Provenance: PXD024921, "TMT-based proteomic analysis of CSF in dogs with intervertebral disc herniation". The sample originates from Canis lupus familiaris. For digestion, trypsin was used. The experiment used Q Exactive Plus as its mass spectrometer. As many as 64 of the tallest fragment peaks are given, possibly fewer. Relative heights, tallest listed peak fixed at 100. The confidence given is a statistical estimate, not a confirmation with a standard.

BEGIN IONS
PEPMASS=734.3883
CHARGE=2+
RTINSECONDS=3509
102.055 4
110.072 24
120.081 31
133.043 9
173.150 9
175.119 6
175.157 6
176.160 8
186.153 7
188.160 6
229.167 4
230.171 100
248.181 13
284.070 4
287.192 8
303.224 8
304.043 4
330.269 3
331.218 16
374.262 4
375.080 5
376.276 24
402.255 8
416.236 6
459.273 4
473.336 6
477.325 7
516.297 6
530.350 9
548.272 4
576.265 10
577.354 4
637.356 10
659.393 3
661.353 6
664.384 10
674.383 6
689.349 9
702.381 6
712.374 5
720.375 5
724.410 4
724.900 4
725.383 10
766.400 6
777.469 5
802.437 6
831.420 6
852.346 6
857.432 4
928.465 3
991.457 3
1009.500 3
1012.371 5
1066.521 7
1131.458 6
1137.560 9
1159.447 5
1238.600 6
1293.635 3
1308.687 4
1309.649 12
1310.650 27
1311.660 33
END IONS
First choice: [TMT6plex]-TAGGWEC[Carbamidomethyl]TK[TMT6plex]
Confidence in the match: 99%
PTMs: a TMT 6/10/11-plex tag on the N-terminus, carbamidomethylation on C7 and a TMT 6/10/11-plex tag on K9
Backbone bonds with an ion: 8 of 8
Source protein: Autotaxin (ENPP2, A0A8C0YTW1)
Residues: 192-200
Species: Canis lupus
Stretches of unproven order: none
Fragment annotation:
102.055	imm E
133.043	imm C(cam)
230.171	tag ion
303.224	a1
331.218	b1
374.262	a2
376.276	y1
402.255	b2
459.273	b3
477.325	y2
516.297	b4
637.356	y3
674.383	a5
702.381	b5
725.383	precursor-H2O^2+
766.400	y4
831.420	b6
991.457	b7
1009.500	y6
1066.521	y7
1137.560	y8